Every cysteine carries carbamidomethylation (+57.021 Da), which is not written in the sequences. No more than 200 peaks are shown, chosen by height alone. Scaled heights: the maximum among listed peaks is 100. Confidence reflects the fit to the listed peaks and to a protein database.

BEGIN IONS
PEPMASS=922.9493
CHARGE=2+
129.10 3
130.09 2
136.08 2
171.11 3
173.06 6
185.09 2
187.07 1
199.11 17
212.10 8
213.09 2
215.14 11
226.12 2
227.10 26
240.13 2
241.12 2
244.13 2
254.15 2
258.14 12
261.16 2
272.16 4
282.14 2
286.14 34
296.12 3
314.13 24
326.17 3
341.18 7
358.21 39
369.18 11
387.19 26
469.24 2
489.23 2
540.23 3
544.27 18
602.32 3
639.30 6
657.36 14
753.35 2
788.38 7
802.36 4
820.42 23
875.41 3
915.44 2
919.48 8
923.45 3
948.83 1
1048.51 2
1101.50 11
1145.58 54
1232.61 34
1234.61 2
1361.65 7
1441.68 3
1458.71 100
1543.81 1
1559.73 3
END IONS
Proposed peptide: DGLTPESPEVYLGEPNK (99%)
Precursor mass error: +0.0 ppm; Explained intensity: 91%; Cleavages seen: 13 of 16; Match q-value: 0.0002; Source protein: NADPH--cytochrome P450 reductase (cprA, A0A2J8E589); Protein positions: 243-259; Organism: Verticillium dahliae; Observed mass: 1843.884 Da
Assignments:
261.16,y2
358.21,y3
544.27,y5
657.36,y6
820.42,y7
919.48,y8
1048.51,y9
1145.58,y10
1232.61,y11
1361.65,y12
1458.71,y13
1559.73,y14
173.06,b2
286.14,b3
387.19,b4
129.10,y1-H2O
130.09,y1-NH3
244.13,y2-NH3
341.18,y3-NH3
469.24,y4-H2O
1441.68,y13-NH3
369.18,b4-H2O
258.14,a3
171.11,internal GL
185.09,internal SP
187.07,internal GE
199.11,internal TP
212.10,internal PN
215.14,internal LT
227.10,internal PE
254.15,internal GLT-H2O
272.16,internal GLT
296.12,internal PES-H2O
314.13,internal PES
326.17,internal PEV
489.23,internal PEVY
540.23,internal PESPE
602.32,internal PEVYL
136.08,imm Y

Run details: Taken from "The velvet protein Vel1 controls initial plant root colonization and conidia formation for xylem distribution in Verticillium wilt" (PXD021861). Organism: Verticillium dahliae JR2. Sample details: strain: JR2; material: mycelium; medium: potato dextrose medium; time: 72 h growth; extract: GFP-Trap affinity pull-down. Enzyme used for proteolysis: trypsin. MS used: Q Exactive HF. Where isotope peaks gave a fragment's charge, it was converted to its singly charged m/z.